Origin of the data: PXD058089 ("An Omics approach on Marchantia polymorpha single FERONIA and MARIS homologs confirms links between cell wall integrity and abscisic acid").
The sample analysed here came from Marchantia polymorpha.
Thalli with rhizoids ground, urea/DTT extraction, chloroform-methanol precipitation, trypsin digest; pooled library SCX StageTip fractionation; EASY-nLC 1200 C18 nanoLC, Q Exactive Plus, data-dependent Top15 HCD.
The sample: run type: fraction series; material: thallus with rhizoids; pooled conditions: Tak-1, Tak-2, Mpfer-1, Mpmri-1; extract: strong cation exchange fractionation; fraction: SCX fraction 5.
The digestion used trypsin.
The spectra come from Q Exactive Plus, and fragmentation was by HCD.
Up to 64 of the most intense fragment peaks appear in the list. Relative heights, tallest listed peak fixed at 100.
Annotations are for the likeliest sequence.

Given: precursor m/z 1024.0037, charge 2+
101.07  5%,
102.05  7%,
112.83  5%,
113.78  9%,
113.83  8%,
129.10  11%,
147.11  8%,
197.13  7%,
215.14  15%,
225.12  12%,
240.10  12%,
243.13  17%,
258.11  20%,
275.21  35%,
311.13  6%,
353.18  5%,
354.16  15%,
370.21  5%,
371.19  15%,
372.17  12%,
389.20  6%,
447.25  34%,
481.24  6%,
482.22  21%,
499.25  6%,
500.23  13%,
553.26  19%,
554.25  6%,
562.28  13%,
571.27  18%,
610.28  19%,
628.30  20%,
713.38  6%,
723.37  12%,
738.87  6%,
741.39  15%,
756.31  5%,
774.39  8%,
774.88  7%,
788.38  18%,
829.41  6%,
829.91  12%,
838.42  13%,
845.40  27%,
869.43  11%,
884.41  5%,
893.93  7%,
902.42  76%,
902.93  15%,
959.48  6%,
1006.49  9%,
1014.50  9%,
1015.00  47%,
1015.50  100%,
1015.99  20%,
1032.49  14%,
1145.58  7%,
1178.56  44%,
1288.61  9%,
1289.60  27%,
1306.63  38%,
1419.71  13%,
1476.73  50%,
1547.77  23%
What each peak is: 1015.50 y(10), 902.42 y(9), 1476.73 y(14), 1015.00 precursor-18(2+), 1178.56 y(11), 1306.63 y(12), 275.21 y(2), 447.25 y(4), 845.40 y(8), 1289.60 y(12)-17, 1547.77 y(15), 482.22 b(4)-18, 628.30 b(6), 258.11 int. EQ, 610.28 b(6)-18, 553.26 b(5)-18, 571.27 b(5), 788.38 y(7), 243.13 b(2), 215.14 a(2), 902.93 y(17)(2+), 354.16 b(3)-18, 371.19 int. LEQ, 1032.49 b(9), 1419.71 y(13), 500.23 b(4), 562.28 y(5), 838.42 y(16)(2+), 225.12 b(2)-18, 240.10 int. EQ-18, 829.91 y(16)-17(2+), 372.17 b(3), 723.37 b(7)-18, 869.43 b(8), 129.10 y(1)-18, 1288.61 y(12)-18, 1014.50 b(9)-18, 774.39 y(15)(2+), 147.11 y(1), 1145.58 b(10), 893.93 y(17)-18(2+), 102.05 a(1), 959.48 y(18)(2+), 738.87 y(14)(2+), 499.25 y(10)-18(2+), 829.41 y(16)-18(2+), 101.07 imm. Q, 353.18 int. LEQ-18, 884.41 y(9)-18, 370.21 int. QAGI
Best match: ELEQAGIQYLGGPEDGDKK (confidence 0.99)
Calculated monoisotopic mass: 2045.9906 Da | Precursor error: +1.1 ppm | Matched intensity: 89% | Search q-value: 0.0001 | Protein match: phosphoglycolate phosphatase (Mp_1g26280, A0AAF6AUG4) | Residues: 192-210 | Species: Marchantia polymorpha | Precursor neutral mass: 2045.993 Da | Residues the ladder does not order: P13-E14, G16-D17